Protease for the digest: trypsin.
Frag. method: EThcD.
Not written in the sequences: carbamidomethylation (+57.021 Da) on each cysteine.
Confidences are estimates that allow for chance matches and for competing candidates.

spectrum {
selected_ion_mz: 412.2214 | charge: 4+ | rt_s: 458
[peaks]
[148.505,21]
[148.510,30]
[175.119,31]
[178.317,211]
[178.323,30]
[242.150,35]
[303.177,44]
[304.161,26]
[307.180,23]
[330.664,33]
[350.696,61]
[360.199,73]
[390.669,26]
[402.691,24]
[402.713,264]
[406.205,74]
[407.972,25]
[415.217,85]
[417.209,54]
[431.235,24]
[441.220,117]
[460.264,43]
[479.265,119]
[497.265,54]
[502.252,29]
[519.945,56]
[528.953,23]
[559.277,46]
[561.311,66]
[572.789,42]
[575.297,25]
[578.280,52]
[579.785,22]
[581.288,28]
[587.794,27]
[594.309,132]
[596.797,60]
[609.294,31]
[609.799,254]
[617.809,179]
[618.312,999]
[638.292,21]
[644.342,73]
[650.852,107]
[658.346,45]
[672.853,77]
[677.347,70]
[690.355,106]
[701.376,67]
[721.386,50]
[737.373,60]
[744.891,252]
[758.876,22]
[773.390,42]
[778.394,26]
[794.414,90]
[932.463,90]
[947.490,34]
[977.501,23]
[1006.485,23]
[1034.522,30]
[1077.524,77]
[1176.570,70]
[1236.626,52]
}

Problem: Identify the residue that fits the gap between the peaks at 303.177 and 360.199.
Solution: The spacing comes out at 57.022. That corresponds to glycine (G), residue mass 57.021.

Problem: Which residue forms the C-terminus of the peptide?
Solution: It is arginine (R).

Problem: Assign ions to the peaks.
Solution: 175.119 is y1 +R; 460.264 is z4; 561.311 is z5 +T; 690.355 is z6 +E; 947.490 is z8 +EK; 1034.522 is z9 +S; 644.342 is z11++ +RP; 672.853 is z12++ +G; 737.373 is z13++ +E; 303.177 is c2 +RE; 360.199 is c3 +G; 307.180 is c5++ +RP; 350.696 is c6++ +S; 415.217 is c7++ +E; 479.265 is c8++ +K; 594.309 is c10++ +ET; 650.852 is c11++ +L; 701.376 is c12++ +T; 744.891 is c13++ +S

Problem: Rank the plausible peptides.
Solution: REGRPSEKETLTSR
Est. probability: 0.99
Close rivals: none

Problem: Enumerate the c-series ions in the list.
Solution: c2, c3, c5, c6, c7, c8, c10, c11, c12 and c13.

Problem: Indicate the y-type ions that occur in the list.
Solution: y1.